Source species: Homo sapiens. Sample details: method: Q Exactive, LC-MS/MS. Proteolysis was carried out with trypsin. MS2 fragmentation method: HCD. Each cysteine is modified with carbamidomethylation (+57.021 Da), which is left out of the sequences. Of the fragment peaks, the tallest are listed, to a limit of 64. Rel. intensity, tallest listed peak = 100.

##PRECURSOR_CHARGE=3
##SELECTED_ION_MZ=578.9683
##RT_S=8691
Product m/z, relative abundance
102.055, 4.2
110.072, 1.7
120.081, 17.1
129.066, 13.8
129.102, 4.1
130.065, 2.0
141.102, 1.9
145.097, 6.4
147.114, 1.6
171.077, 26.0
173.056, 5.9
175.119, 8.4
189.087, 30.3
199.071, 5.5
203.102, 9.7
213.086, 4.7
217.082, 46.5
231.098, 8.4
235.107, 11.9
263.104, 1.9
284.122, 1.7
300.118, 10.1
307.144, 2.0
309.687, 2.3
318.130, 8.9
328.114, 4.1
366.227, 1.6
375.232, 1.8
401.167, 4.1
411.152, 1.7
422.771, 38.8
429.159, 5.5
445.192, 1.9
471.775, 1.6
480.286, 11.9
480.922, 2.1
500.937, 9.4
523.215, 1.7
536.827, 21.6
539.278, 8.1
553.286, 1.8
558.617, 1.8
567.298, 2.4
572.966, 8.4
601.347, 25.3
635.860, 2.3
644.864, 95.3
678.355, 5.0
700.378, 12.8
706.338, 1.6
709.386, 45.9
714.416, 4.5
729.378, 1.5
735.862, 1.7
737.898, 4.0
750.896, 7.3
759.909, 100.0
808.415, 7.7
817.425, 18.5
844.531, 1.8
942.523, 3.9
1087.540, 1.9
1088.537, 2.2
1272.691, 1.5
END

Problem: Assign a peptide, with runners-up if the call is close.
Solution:
* TDTESELDLISRLSR	0.99

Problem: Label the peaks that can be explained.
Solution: 102.055 [E immonium], 175.119 [y1], 189.087 [a2], 199.071 [b2-18], 203.102 [int. TE-28], 213.086 [int. TE-18], 217.082 [b2], 231.098 [int. TE], 300.118 [b3-18], 309.687 [y5^2], 318.130 [b3], 366.227 [y6^2], 375.232 [y3], 422.771 [y7^2], 429.159 [b4-18], 445.192 [int. SELD], 471.775 [y8-17^2], 480.286 [y8^2], 536.827 [y9^2], 572.966 [p-18^3], 601.347 [y10^2], 635.860 [y11-18^2], 644.864 [y11^2], 700.378 [y12-18^2], 709.386 [y12^2], 714.416 [y6-17], 750.896 [y13-18^2], 759.909 [y13^2], 808.415 [y14-18^2], 817.425 [y14^2], 844.531 [y7]

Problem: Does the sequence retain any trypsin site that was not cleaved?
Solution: Yes, 1; the enzyme did not cut after R12.

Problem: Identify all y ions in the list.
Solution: y1, y3, y5, y6, y7, y8, y9, y10, y11, y12, y13 and y14.

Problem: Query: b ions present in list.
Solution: b2 and b3.

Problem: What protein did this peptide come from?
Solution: C-1-tetrahydrofolate synthase, cytoplasmic (MTHFD1, P11586), residues 761 to 775.